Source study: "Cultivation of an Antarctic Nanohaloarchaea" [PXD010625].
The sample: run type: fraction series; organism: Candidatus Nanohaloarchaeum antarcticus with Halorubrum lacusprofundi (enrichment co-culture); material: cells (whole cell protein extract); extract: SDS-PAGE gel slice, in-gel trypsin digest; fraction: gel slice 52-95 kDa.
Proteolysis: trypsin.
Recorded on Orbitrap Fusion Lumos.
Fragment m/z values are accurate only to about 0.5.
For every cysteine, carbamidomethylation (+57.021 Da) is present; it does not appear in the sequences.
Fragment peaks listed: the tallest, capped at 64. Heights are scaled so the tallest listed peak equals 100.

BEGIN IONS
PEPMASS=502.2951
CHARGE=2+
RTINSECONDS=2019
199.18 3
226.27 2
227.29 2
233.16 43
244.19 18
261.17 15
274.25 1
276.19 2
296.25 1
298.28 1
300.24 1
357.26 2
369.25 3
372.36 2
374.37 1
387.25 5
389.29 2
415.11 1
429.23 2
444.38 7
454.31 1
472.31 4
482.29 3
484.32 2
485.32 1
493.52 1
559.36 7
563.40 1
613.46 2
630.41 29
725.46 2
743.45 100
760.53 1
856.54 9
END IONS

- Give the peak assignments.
  226.27: y2-H2O | 233.16: a2 | 244.19: y2 | 261.17: b2 | 372.36: y7^2+ | 444.38: y4 | 559.36: y5 | 630.41: y6 | 743.45: y7 | 856.54: y8

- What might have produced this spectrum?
  1. FIIADSLPK, 0.99

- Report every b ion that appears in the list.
  b2.